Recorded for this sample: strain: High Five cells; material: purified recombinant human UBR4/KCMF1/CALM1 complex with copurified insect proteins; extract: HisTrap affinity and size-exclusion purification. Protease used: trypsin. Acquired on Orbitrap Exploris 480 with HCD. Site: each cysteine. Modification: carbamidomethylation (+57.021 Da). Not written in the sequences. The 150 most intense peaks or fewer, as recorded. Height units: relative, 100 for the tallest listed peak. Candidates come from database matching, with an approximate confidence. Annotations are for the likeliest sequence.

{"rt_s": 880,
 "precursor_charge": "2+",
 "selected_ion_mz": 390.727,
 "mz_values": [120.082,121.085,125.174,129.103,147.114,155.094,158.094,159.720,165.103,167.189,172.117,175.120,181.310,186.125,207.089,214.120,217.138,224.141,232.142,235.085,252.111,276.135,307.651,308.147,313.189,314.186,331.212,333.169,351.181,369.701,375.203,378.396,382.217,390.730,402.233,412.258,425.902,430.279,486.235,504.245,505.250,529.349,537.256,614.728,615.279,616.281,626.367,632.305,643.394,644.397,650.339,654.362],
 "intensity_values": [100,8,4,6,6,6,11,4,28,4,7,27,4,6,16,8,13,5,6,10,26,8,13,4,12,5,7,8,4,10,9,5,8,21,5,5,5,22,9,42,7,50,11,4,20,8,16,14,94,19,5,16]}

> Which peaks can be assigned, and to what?
175.120: y1
232.142: y2
331.212: y3
430.279: y4
529.349: y5
643.394: y6
252.111: b2
351.181: b3
158.094: y1-NH3
314.186: y3-NH3
626.367: y6-NH3
235.085: b2-NH3
333.169: b3-H2O
382.217: precursor-NH3^2+
390.730: precursor^2+
186.125: NV-CO internal
214.120: NV internal
313.189: NVV internal
412.258: NVVV internal
644.397: y6 M+1

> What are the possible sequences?
HNVVVGR 0.99

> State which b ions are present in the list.
b2 and b3.

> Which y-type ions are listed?
y1, y2, y3, y4, y5 and y6.

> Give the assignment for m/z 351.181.
That peak, m/z 351.181, is b3: the first 3 residues (HNV), charge 1+.

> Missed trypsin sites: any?
No, none.